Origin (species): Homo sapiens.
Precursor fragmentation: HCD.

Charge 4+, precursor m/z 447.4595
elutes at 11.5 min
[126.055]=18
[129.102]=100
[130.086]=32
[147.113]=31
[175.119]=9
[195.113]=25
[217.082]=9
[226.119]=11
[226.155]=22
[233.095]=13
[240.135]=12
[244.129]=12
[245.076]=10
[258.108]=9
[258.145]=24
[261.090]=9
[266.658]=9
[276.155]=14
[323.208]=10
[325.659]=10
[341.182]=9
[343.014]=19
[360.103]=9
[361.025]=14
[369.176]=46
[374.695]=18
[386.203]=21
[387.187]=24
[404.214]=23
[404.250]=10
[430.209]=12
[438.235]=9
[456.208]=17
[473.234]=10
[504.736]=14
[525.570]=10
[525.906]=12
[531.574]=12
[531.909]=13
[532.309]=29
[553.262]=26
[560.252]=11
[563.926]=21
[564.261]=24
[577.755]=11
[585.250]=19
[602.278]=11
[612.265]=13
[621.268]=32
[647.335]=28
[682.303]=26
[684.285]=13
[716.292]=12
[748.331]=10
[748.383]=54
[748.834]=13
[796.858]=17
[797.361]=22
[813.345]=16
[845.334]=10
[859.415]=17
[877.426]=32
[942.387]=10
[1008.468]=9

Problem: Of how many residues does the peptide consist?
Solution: 15 amino acid residues.

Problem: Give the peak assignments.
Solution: 129.102 is y1-H2O, 130.086 is y1-NH3, 147.113 is y1, 195.113 is b2, 217.082 is TD internal, 226.155 is PK internal, 233.095 is EM-CO internal, 244.129 is KD internal, 245.076 is DE internal, 258.108 is QE internal, 258.145 is y2-H2O, 261.090 is EM internal, 266.658 is y4^2, 276.155 is y2, 323.208 is PPK internal, 325.659 is b6^2, 341.182 is PKD internal, 360.103 is DDE internal, 374.695 is y6^2, 386.203 is y3-H2O, 387.187 is y3-NH3, 404.214 is y3, 430.209 is y7-H2O^2, 438.235 is PPKD internal, 456.208 is PKDD internal, 473.234 is TDKQ internal, 504.736 is y8^2, 531.574 is y13^3, 531.909 is y13^3+i, 532.309 is y4, 553.262 is PPKDD internal, 560.252 is y9-H2O^2, 563.926 is y14^3, 564.261 is y14^3+i, 585.250 is PKDDE internal, 647.335 is y5, 682.303 is PPKDDE internal, 684.285 is y11^2, 716.292 is PKDDEM internal, 748.331 is y12^2, 748.383 is y6, 748.834 is y12^2+i, 796.858 is y13^2, 797.361 is y13^2+i, 859.415 is y7-H2O, 877.426 is y7, 1008.468 is y8

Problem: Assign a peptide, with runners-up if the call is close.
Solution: PPPKDDEMETDKQEK - confident, 99%

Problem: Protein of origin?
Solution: Proteasome activator complex subunit 2 (PSME2, Q9UL46), residues 71 to 85.

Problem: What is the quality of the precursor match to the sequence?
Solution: Calculated m/z 447.4596 implies an error of -0.1 ppm.